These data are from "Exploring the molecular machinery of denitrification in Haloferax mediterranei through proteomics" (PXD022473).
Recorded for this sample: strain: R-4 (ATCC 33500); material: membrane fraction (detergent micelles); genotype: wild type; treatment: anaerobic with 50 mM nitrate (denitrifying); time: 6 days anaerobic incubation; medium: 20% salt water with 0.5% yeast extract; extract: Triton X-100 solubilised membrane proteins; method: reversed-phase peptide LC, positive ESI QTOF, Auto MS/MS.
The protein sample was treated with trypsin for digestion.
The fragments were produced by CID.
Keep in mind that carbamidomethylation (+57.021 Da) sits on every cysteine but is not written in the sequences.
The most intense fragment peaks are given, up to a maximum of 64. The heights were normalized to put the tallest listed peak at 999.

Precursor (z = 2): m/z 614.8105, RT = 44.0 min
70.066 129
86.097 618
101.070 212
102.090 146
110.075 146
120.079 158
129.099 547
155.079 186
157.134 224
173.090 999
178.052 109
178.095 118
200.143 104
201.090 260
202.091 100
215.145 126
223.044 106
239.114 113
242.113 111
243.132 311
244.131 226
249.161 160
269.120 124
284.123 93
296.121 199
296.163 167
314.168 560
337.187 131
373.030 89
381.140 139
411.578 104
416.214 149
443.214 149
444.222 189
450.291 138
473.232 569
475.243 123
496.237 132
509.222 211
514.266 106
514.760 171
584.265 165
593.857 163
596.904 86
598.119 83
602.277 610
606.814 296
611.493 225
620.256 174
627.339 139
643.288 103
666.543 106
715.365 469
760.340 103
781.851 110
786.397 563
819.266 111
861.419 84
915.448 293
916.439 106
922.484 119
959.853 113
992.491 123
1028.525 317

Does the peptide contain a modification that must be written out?
Negative.

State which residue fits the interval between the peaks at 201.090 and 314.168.
Spacing 113.078 -> leucine or isoleucine (L/I), residue mass 113.084.

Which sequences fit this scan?
* AELEALEGPDGK 0.90

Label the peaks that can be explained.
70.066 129 imm(P)
86.097 618 imm(L/I)
101.070 212 ?
102.090 146 ?
110.075 146 ?
120.079 158 ?
129.099 547 ?
155.079 186 ?
157.134 224 ?
173.090 999 a2
178.052 109 ?
178.095 118 ?
200.143 104 ?
201.090 260 b2
202.091 100 ?
215.145 126 ?
223.044 106 ?
239.114 113 ?
242.113 111 ?
243.132 311 EL internal
244.131 226 ?
249.161 160 ?
269.120 124 ?
284.123 93 EGP internal
296.121 199 ?
296.163 167 b3-H2O
314.168 560 b3
337.187 131 ?
373.030 89 ?
381.140 139 ?
411.578 104 ?
416.214 149 y4
443.214 149 b4
444.222 189 ?
450.291 138 ?
473.232 569 y5
475.243 123 ?
496.237 132 b5-H2O
509.222 211 ?
514.266 106 ?
514.760 171 y10^2+
584.265 165 y6-H2O
593.857 163 ?
596.904 86 ?
598.119 83 ?
602.277 610 y6
606.814 296 ?
611.493 225 ?
620.256 174 ?
627.339 139 b6
643.288 103 ?
666.543 106 ?
715.365 469 y7
760.340 103 ?
781.851 110 ?
786.397 563 y8
819.266 111 ?
861.419 84 ?
915.448 293 y9
916.439 106 ?
922.484 119 ?
959.853 113 ?
992.491 123 ?
1028.525 317 y10